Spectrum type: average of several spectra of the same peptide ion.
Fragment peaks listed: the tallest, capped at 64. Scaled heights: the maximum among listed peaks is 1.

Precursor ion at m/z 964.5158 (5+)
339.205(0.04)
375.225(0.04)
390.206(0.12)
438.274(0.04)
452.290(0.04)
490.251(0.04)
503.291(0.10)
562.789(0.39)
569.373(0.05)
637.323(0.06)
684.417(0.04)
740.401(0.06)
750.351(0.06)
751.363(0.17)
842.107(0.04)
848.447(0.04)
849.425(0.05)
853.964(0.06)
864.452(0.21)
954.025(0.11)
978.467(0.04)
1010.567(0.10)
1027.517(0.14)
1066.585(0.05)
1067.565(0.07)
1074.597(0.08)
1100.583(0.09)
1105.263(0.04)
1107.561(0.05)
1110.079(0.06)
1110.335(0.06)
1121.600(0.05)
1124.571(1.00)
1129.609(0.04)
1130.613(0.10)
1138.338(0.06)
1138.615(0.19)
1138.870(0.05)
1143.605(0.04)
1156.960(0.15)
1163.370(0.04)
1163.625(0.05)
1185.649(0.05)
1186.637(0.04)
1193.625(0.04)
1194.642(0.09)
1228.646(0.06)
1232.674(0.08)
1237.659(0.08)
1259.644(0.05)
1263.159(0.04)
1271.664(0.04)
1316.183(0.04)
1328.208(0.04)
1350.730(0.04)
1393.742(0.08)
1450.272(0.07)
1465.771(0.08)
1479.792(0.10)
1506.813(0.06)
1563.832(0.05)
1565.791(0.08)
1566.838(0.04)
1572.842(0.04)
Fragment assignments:
375.225: y3 +VEK
490.251: y4 +D
637.323: y5 +F
751.363: y6 +N
864.452: y7 +L
1027.517: y8 +Y
1124.571: y9 +P
562.789: y9++
1237.659: y10 +L
1350.730: y11 +L
1465.771: y12 +D
569.373: b6
1228.646: b12
1121.600: b20++
1271.664: b24++
1328.208: b25++ +L
1393.742: b26++ +M
1450.272: b27++ +L
1506.813: b28++ +L
1563.832: b29++ +N
1156.960: b32+++ +KVD
1194.642: b33+++ +L
1107.561: y9-NH3
1130.613: y19-NH3++
452.290: b5-H2O
1263.159: b24-NH3++
750.351: internal-PYLNFD
Peptide: VAVLSVTEGEDKPLKYPHMFAAASLMLLNKVDLLPYLNFDVEK, probability 99%
Monoisotopic mass: 4817.5428 Da
Bond coverage: 19 of 42
Protein: Hydrogenase maturation factor HypB (hypB, P0AAN3)
Residues: 210-252
Taxon: Escherichia coli

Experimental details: Derived from Escherichia coli. Fragmentation technique: HCD.